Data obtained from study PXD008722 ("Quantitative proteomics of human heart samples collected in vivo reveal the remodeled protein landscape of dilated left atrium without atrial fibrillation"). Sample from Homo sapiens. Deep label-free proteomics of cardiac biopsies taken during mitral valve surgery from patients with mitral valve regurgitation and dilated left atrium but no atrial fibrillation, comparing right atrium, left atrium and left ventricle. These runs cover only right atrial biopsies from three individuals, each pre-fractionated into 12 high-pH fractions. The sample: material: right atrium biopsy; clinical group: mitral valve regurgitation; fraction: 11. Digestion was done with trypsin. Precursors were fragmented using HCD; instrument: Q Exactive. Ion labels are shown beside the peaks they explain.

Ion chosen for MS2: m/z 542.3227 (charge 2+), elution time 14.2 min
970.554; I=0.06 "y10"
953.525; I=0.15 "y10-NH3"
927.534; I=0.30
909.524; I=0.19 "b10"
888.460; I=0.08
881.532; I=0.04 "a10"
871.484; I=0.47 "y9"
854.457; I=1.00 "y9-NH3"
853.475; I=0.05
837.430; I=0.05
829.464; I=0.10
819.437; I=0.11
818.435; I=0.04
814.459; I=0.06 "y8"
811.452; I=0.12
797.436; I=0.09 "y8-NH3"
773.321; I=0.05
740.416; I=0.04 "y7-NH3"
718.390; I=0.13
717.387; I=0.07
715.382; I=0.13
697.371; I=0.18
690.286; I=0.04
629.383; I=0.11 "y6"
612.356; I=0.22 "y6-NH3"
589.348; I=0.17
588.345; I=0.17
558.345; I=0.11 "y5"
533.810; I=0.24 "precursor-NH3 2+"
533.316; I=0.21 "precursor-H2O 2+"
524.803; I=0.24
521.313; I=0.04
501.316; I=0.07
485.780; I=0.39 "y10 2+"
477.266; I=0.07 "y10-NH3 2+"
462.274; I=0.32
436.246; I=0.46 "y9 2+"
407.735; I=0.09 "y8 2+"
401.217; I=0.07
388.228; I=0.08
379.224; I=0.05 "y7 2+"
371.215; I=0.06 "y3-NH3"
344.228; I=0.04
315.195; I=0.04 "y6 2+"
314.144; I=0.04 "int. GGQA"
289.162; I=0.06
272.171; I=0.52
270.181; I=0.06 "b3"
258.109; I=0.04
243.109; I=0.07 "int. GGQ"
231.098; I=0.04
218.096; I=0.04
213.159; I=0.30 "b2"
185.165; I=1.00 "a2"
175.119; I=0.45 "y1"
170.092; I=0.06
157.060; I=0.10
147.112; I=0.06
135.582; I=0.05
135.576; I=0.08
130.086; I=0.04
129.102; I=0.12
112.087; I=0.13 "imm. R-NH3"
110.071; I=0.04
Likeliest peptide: LVGGQAGLGRR
Certainty: 0.99
Calculated mass: 1082.6309 Da; Intensity explained: 61%; Backbone bonds with an ion: 7 of 10; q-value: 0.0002; Source protein: EMILIN-1 (EMILIN1, Q9Y6C2); Order not shown by the fragments: G7-R10